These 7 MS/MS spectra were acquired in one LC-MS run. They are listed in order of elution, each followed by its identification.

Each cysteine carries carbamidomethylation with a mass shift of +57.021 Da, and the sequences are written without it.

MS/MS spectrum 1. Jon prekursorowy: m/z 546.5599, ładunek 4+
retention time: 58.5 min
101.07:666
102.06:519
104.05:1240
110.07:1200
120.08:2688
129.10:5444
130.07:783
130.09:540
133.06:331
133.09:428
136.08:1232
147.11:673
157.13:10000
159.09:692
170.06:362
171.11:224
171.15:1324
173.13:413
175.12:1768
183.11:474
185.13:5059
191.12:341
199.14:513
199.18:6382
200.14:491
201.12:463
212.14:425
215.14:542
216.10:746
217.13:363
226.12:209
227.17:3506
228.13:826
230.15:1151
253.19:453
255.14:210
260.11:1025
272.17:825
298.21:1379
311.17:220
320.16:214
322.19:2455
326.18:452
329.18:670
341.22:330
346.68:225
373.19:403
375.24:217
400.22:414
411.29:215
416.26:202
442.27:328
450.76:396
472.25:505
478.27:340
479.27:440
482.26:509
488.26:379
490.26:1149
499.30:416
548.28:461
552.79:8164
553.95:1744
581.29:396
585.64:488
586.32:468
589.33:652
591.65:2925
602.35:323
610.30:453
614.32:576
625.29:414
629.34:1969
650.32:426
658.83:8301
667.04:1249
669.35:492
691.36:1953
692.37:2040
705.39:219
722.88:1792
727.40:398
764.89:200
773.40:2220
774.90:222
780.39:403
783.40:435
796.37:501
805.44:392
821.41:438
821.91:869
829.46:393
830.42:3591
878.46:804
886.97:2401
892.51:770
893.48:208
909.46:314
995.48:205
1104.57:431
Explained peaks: a2 157.13 | y11++ 658.83 | y9++ 552.79 | internal-LL-CO 199.18 | b2 185.13 | y14++ 830.42 | internal-LL 227.17 | y15+++ 591.65 | Imm-F 120.08 | y2 322.19 | y15++ 886.97 | y13++ 773.40 | y16+++ 629.34 | y12++ 722.88 | y1 175.12 | y14+++ 553.95 | b3 298.21 | y17+++ 667.04 | internal-TK 230.15 | y14-NH3++ 821.91 | internal-IN 228.13 | y15-NH3++ 878.46 | internal-NT 216.10 | internal-INT 329.18 | internal-IT 215.14 | Imm-E 102.06 | y12+++ 482.26 | y16++++ 472.25 | internal-IN-CO 200.14 | y10++ 610.30 | y11-NH3++ 650.32 | internal-TK-H2O 212.14 | internal-PDGPIT 581.29 | internal-IIN 341.22 | internal-IINT 442.27 | b4 411.29 | y3++ 226.12 | y13-NH3++ 764.89
Candidates, best first: {"ALLIINTKPDGPITREEFR": 0.99}
Mods: none
Monoisotopic mass: 2182.2110 Da
Protein's organism: Homo sapiens
Precursor neutral mass: 2182.210 Da

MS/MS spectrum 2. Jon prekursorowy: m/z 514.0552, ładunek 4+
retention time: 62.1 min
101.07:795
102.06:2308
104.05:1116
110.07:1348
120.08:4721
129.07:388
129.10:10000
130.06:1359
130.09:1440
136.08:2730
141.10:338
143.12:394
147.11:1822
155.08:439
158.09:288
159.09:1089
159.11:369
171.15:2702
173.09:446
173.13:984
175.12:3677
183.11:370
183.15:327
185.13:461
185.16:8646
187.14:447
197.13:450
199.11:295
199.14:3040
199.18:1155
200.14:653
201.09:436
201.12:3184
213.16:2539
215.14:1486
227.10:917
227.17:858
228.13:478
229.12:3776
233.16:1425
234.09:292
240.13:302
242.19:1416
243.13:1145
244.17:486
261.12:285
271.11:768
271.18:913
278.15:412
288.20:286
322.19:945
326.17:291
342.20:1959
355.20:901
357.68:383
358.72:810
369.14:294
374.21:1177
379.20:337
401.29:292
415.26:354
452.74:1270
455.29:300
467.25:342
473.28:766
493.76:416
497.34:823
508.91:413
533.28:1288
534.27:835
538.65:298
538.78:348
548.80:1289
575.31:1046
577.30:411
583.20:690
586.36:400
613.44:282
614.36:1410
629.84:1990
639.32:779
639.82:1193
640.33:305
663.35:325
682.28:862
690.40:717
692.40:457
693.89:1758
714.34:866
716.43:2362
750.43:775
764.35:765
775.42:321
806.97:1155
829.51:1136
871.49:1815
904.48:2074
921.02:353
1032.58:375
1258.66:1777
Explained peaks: y1-H2O 129.10 | a2 185.16 | b2 213.16 | Imm-E 102.06 | y8 904.48 | y11++ 629.84 | internal-IVE 342.20 | y1 147.11 | y15++ 871.49 | y11 1258.66 | y12++ 693.89 | y1-NH3 130.09 | y16+++ 614.36 | y8++ 452.74 | y14++ 806.97 | Imm-M 104.05 | internal-KPE 355.20 | y13++ 750.43 | y6 692.40 | y2 278.15 | y9 1032.58 | y16++ 921.02 | y3 379.20 | internal-IVEI 455.29 | internal-PDL 326.17
Candidates, best first: {"VIVEILKPEKPDLSITMK": 0.99}
Mods: none
Monoisotopic mass: 2052.1905 Da
Protein's organism: Homo sapiens
Precursor neutral mass: 2052.192 Da

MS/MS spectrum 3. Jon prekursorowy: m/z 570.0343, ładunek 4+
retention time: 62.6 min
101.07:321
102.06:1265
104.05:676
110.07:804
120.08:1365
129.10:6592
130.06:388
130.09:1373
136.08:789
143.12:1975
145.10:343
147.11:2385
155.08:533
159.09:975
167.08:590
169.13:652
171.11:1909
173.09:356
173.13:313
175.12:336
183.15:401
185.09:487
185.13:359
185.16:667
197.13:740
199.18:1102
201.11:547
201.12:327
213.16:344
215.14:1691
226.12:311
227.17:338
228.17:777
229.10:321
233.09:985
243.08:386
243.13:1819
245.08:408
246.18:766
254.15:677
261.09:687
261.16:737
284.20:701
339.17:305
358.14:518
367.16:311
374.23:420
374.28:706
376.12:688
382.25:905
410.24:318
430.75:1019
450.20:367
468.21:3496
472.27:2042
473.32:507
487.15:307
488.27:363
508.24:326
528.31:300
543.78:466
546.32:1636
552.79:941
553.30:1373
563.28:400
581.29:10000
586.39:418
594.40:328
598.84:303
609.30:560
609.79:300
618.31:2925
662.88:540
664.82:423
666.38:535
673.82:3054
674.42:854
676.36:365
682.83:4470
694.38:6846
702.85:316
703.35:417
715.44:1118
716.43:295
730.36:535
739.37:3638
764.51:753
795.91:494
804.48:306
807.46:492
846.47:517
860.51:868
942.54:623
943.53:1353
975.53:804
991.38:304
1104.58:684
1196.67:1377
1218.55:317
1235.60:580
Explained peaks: y1-H2O 129.10 | y11++ 682.83 | y12++ 739.37 | y11-H2O++ 673.82 | y10++ 618.31 | y1 147.11 | y5 546.32 | y1-NH3 130.09 | Imm-E 102.06 | y7++ 430.75 | Imm-W 159.09 | y9++ 552.79 | y7 860.51 | y6 674.42 | y8 975.53 | y2-H2O 228.17 | y2 246.18 | y3 374.28 | internal-MED 376.12 | y9 1104.58 | Imm-M 104.05 | y10 1235.60 | y10-H2O++ 609.30 | y12-H2O++ 730.36 | y13++ 795.91 | y9-H2O++ 543.78 | y8++ 488.27 | y5-H2O 528.31 | y10-NH3++ 609.79
Candidates, best first: {"[Acetyl]-M[Oxidation]GPTELLIEMEDWKGDKVK": 0.99}
Mods: acetylation on the N-terminus and oxidation on M1
Monoisotopic mass: 2276.1069 Da
Protein's organism: Homo sapiens
Precursor neutral mass: 2276.108 Da

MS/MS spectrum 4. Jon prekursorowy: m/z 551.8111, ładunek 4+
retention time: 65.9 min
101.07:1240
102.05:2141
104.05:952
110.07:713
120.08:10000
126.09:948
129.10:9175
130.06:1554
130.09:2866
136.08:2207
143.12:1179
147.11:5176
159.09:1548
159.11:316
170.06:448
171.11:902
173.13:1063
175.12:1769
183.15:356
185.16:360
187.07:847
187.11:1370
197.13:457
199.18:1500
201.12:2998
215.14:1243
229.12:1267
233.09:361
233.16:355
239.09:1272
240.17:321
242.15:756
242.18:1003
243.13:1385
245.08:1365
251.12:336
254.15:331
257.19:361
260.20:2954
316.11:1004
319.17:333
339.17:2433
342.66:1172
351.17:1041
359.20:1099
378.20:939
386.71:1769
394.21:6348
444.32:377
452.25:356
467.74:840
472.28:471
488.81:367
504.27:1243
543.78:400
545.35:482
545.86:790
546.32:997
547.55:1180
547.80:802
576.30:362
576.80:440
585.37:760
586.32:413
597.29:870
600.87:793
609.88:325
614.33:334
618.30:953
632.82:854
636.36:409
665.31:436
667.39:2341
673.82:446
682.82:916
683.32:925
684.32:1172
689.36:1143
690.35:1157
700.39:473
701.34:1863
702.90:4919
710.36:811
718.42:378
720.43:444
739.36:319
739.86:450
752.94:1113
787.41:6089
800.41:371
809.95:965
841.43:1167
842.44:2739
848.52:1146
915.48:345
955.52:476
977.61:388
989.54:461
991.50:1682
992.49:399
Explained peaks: Imm-F 120.08 | b2++ 129.10 | y1 147.11 | y12++ 702.90 | y2 260.20 | y1-NH3 130.09 | y11++ 667.39 | Imm-E 102.05 | b6 701.34 | parent-NH3++++ 547.55 | b6-NH3++ 342.66 | b6-NH3 684.32 | y7 848.52 | b6++ 351.17 | internal-AED 316.11 | y2-H2O 242.18 | y14++ 809.95 | b6-H2O 683.32 | y10-H2O++ 600.87 | y9++ 545.35 | y6 720.43 | b5 586.32 | y4 444.32 | b7 800.41 | y8++ 488.81 | b2 257.19 | y10++ 609.88 | b2-NH3 240.17
Candidates, best first: {"KKEAEDVADEIKKFEALIK": 0.99}
Mods: none
Monoisotopic mass: 2203.2100 Da
Protein's organism: Homo sapiens
Precursor neutral mass: 2203.215 Da

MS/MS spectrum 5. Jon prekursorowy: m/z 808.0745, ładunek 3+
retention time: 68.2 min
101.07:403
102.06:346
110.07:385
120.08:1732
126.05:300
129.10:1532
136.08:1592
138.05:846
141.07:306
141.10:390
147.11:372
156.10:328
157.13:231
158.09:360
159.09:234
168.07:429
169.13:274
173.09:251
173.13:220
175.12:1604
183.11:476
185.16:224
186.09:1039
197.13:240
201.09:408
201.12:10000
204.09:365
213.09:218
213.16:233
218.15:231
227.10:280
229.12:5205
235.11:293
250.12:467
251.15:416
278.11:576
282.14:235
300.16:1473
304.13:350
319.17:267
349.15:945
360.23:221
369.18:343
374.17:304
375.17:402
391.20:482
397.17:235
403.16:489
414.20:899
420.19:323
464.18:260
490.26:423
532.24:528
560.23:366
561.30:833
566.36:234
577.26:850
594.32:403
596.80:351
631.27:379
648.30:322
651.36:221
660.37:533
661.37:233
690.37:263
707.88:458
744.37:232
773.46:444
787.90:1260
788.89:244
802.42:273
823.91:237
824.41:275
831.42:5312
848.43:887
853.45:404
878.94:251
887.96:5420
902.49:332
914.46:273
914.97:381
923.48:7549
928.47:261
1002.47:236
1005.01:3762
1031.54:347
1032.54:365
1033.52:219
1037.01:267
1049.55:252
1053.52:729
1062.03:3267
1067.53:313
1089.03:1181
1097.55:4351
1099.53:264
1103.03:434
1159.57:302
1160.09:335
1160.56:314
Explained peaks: a2 201.12 | y16++ 923.48 | y15++ 887.96 | y14++ 831.42 | b2 229.12 | y19++ 1097.55 | y17++ 1005.01 | y18++ 1062.03 | y1 175.12 | Imm-Y 136.08 | b3 300.16 | y13++ 787.90 | y19-NH3++ 1089.03 | internal-AN 186.09 | internal-ANY 349.15 | b4 414.20 | b5 577.26 | y5 561.30 | y18-NH3++ 1053.52 | internal-NY 278.11 | y6 660.37 | y3 391.20 | internal-NY-CO 250.12 | y12++ 707.88 | y7 773.46 | y4 490.26 | y10++ 594.32 | y16-NH3++ 914.97 | b6-NH3 631.27 | b5-NH3 560.23 | y9 isotope 1032.54 | y1-NH3 158.09 | y9 1031.54 | Imm-E 102.06 | y8 902.49 | internal-ANYA 420.19 | b6 648.30 | y3-NH3 374.17 | internal-YA 235.11 | y16-H2O++ 914.46 | y15-H2O++ 878.94 | b3-H2O 282.14 | b4-NH3 397.17 | internal-LV 213.16 | internal-LV-CO 185.16
Candidates, best first: {"DIANYALSCNLREELVAVSER": 0.99}
Mods: only the fixed ones
Monoisotopic mass: 2421.1958 Da
Protein's organism: Homo sapiens
Precursor neutral mass: 2421.202 Da

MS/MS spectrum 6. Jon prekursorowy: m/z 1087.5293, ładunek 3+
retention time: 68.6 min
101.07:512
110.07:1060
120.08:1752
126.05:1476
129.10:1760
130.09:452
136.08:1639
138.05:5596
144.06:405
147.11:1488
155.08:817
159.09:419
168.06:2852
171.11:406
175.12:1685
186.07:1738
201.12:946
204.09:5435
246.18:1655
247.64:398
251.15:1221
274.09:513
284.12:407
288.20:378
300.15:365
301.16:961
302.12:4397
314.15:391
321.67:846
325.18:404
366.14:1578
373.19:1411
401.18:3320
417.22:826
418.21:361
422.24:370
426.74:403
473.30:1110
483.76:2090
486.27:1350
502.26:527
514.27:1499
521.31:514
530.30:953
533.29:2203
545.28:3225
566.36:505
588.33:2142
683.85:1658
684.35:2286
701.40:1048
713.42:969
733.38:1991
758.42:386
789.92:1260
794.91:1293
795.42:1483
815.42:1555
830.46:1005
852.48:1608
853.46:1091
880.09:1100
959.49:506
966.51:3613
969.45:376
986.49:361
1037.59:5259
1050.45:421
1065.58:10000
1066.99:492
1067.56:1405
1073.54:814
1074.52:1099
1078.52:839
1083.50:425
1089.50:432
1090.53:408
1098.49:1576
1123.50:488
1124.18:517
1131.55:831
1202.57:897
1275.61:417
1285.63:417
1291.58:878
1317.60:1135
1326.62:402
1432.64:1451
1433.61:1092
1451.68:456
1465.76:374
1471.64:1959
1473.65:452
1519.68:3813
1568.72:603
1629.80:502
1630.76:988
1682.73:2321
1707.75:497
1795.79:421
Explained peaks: b10 1065.58 | a10 1037.59 | internal-PGM[Oxidation] 302.12 | y13 1519.68 | b9 966.51 | internal-VPGM[Oxidation] 401.18 | b5 545.28 | y14 1682.73 | b13++ isotope 684.35 | b10++ 533.29 | y5 588.33 | b9++ 483.76 | b14++ 733.38 | y1-H2O 129.10 | Imm-F 120.08 | b13++ 683.85 | y2 246.18 | Imm-Y 136.08 | b8 852.48 | y19++ 1098.49 | internal-PGM[Oxidation]VL 514.27 | y1 147.11 | y12 1432.64 | b15++ 789.92 | y11 1317.60 | y4 473.30 | y7 830.46 | b3 301.16 | y10 1202.57 | b6++ 321.67 | internal-GM[Oxidation]VL 417.22 | internal-PG 155.08 | y9 1073.54 | internal-PPINV 521.31 | y8 959.49 | b26++ 1451.68 | y1-NH3 130.09 | y19-H2O++ 1089.50 | y15 1795.79 | internal-PIN 325.18 | b8++ 426.74 | b14 1465.76 | internal-PPIN 422.24
Candidates, best first: {"SGRPFPPINVPGM[Oxidation]VLYSDDENEEIDNIVK": 0.99}
Mods: oxidation on M13
Monoisotopic mass: 3259.5707 Da
Protein's organism: Homo sapiens
Precursor neutral mass: 3259.566 Da

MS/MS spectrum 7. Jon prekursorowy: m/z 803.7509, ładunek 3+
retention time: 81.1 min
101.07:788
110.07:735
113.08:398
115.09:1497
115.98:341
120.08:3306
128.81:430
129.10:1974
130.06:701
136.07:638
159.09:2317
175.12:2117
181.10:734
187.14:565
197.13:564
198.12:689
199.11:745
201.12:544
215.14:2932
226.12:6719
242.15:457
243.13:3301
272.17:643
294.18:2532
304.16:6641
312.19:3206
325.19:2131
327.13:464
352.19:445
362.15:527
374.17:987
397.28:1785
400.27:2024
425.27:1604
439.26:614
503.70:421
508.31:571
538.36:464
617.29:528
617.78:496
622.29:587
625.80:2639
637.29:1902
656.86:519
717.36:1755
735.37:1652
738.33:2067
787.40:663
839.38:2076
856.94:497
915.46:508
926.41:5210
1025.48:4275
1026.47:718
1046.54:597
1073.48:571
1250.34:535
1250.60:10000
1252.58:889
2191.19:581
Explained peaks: y11 1250.60 | internal-PQ 226.12 | y2 304.16 | y8 926.41 | y9 1025.48 | Imm-F 120.08 | b2 243.13 | internal-TLP 312.19 | a2 215.14 | y11++ 625.80 | internal-TLP-H2O 294.18 | internal-PQV 325.19 | y1 175.12 | y7 839.38 | y6 738.33 | y5 637.29 | b6-H2O 717.36 | b6 735.37 | internal-LPTL 425.27 | b3 374.17 | Imm-Q 101.07 | internal-PT 199.11 | internal-PT-H2O 181.10 | internal-PQ-CO 198.12 | b9 1046.54 | b5 622.29 | y11-NH3++ 617.29 | b8-H2O 915.46
Candidates, best first: {"LEMFTLPTLLPQVSTTFADER": 0.99}
Mods: none
Monoisotopic mass: 2408.2297 Da
Protein's organism: Homo sapiens
Precursor neutral mass: 2408.231 Da

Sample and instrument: Taxonomy: Homo sapiens. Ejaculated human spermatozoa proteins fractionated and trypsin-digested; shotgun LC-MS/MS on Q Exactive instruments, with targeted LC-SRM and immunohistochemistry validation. Experimental condition: material: ejaculated spermatozoa. Peptides were generated by digestion with trypsin. Precursors were fragmented using HCD.